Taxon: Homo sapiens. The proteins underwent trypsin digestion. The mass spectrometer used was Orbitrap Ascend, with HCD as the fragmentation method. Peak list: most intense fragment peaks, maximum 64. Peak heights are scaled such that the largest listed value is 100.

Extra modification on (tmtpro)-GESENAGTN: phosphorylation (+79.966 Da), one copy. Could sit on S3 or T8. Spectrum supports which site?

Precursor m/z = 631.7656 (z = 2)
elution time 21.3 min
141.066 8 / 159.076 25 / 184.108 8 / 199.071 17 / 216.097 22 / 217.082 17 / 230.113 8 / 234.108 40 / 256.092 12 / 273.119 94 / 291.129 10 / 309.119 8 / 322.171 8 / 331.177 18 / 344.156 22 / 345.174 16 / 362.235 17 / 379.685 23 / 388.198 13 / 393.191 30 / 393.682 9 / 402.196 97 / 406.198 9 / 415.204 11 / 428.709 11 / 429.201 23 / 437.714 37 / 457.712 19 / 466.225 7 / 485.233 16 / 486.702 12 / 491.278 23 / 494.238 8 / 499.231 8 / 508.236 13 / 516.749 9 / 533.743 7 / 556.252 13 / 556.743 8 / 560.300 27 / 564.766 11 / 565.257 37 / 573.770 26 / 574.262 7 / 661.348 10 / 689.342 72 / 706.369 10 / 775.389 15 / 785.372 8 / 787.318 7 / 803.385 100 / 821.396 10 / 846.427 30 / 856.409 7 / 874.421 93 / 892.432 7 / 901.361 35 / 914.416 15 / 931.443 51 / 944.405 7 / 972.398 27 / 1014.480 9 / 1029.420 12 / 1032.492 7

S3, not T8, is consistent with y2 at 234.108, b5 at 901.361 and b6 at 972.398. The modified residue is S3: (tmtpro)-GES(ph)ENAGTN.

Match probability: 99%
Peak labels: 141.066 internal-GT-H2O, 159.076 internal-GT, 216.097 y2-H2O, 217.082 y2-NH3, 230.113 internal-AGT, 234.108 y2, 273.119 y3-H2O, 291.129 y3, 344.156 y4-H2O, 362.235 b1, 491.278 b2, 560.300 b3-H3PO4, 689.342 b4-H3PO4, 787.318 b4, 803.385 b5-H3PO4, 874.421 b6-H3PO4, 901.361 b5, 931.443 b7-H3PO4, 944.405 a6, 972.398 b6, 1029.420 b7, 1032.492 b8-H3PO4